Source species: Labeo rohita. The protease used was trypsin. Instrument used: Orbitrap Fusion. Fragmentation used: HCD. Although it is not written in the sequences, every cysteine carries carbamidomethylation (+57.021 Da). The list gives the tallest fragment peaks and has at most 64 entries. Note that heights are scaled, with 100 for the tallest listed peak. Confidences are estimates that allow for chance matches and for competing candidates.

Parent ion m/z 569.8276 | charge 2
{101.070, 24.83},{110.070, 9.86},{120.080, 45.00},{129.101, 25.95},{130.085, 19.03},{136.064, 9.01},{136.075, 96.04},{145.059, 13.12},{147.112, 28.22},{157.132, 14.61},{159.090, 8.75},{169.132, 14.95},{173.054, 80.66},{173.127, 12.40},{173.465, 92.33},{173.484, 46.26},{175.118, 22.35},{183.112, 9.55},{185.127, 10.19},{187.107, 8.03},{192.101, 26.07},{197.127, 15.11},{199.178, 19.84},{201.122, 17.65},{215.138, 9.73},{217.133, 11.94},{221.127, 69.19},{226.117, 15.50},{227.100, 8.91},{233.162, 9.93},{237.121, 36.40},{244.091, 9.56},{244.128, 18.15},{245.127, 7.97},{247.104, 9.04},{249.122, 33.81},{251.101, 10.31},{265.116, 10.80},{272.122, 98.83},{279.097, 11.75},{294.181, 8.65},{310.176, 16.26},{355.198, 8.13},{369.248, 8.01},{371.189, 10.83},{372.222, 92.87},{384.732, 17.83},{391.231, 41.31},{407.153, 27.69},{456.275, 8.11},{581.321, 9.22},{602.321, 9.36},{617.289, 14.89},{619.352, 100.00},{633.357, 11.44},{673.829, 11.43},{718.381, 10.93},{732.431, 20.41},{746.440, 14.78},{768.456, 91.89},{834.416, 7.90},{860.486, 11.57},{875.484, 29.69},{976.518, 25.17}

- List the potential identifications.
  - (+43.01)-EVVPVSIPQK, 0.90

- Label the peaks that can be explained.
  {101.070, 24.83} Imm-Q,{110.070, 9.86} none,{120.080, 45.00} none,{129.101, 25.95} y(1)-H2O,{130.085, 19.03} y(1)-NH3,{136.064, 9.01} none,{136.075, 96.04} none,{145.059, 13.12} a(1),{147.112, 28.22} y(1),{157.132, 14.61} none,{159.090, 8.75} none,{169.132, 14.95} none,{173.054, 80.66} b(1),{173.127, 12.40} none,{173.465, 92.33} none,{173.484, 46.26} none,{175.118, 22.35} none,{183.112, 9.55} none,{185.127, 10.19} none,{187.107, 8.03} none,{192.101, 26.07} none,{197.127, 15.11} none,{199.178, 19.84} none,{201.122, 17.65} none,{215.138, 9.73} none,{217.133, 11.94} none,{221.127, 69.19} none,{226.117, 15.50} none,{227.100, 8.91} none,{233.162, 9.93} none,{237.121, 36.40} none,{244.091, 9.56} none,{244.128, 18.15} a(2),{245.127, 7.97} none,{247.104, 9.04} none,{249.122, 33.81} none,{251.101, 10.31} none,{265.116, 10.80} none,{272.122, 98.83} b(2),{279.097, 11.75} none,{294.181, 8.65} none,{310.176, 16.26} none,{355.198, 8.13} y(3)-NH3,{369.248, 8.01} none,{371.189, 10.83} b(3),{372.222, 92.87} y(3),{384.732, 17.83} y(7)++,{391.231, 41.31} none,{407.153, 27.69} none,{456.275, 8.11} none,{581.321, 9.22} none,{602.321, 9.36} none,{617.289, 14.89} none,{619.352, 100.00} none,{633.357, 11.44} none,{673.829, 11.43} none,{718.381, 10.93} none,{732.431, 20.41} none,{746.440, 14.78} none,{768.456, 91.89} y(7),{834.416, 7.90} none,{860.486, 11.57} none,{875.484, 29.69} none,{976.518, 25.17} none

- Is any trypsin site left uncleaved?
  There are none.